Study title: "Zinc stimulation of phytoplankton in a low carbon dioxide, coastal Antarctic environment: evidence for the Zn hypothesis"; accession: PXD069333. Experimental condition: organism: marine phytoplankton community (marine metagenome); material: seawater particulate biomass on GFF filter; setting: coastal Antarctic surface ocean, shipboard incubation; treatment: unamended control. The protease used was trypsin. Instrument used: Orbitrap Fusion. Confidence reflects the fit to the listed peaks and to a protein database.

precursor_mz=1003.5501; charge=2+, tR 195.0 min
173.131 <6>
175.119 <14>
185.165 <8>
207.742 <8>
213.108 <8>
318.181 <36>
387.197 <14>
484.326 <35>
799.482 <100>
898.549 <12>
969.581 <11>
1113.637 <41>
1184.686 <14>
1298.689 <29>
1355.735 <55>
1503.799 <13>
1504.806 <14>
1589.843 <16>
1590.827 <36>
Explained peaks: y1 +R (175.119); y4 +PVL (484.326); y7 +PAF (799.482); y8 +V (898.549); y9 +A (969.581); y11 +SG (1113.637); y12 +A (1184.686); y14 +GN (1355.735); y16 +SF (1589.843); b3 +GIF (318.181)
First choice: GIFVSFGNASGAVPAFPVLR, low; alternatively GLFVSFGNASGAVPAFPVLR, low
Precursor neutral mass: 2005.086 Da